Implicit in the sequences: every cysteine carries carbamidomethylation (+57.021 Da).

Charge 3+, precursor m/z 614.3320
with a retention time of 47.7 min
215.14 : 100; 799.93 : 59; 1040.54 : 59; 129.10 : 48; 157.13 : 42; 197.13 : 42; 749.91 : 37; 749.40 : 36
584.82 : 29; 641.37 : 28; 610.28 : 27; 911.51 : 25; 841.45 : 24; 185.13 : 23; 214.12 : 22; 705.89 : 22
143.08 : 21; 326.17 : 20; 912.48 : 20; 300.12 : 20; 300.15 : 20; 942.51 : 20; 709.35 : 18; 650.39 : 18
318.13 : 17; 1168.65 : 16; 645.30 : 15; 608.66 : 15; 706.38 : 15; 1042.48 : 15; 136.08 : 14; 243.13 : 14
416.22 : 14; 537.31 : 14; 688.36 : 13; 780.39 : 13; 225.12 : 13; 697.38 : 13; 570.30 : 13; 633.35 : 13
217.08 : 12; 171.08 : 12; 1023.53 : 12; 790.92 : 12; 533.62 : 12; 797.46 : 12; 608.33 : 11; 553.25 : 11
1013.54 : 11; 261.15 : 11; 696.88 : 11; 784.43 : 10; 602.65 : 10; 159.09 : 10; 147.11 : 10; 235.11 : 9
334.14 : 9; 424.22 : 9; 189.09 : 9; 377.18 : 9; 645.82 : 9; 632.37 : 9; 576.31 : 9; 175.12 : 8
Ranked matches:
#1 ELTSELKENFIRFSK 99%
Modified residues: none | Monoisotopic mass: 1839.9731 Da | Mass error: +0.6 ppm | Explained intensity: 58% | From protein: Neutrophil gelatinase-associated lipocalin (LCN2, P80188) | Location: 163-177 | Taxon: Homo sapiens | Residues whose order the peaks leave open: E1-L2, R12-S14
Identified fragments: 129.10: y1-H2O | 147.11: y1 | 171.08: int. TS-H2O | 189.09: int. TS | 215.14: a2 | 217.08: int. SE | 225.12: b2-H2O | 235.11: int. FS | 243.13: b2 | 300.12: int. TSE-H2O | 318.13: int. TSE | 326.17: b3-H2O | 533.62: y13+++ | 537.31: y4 | 576.31: y9-NH3++ | 584.82: y9++ | 608.33: prec-H2O+++ | 608.66: prec-NH3+++ | 632.37: y10-H2O++ | 641.37: y10++ | 650.39: y5 | 696.88: y11-H2O++ | 697.38: y11-H2O++ M+1 | 705.89: y11++ | 749.40: y12++ | 749.91: y12++ M+1 | 790.92: y13-H2O++ | 797.46: y6 | 799.93: y13++ | 911.51: y7 | 1040.54: y8 | 1168.65: y9

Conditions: Sample origin: Homo sapiens. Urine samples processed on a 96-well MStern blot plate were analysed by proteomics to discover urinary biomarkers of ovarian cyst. Conditions of this sample: material: urine; method: MStern blot, Q Exactive, 75 min gradient, DDA. Digest: trypsin. How were the ions fragmented? By HCD.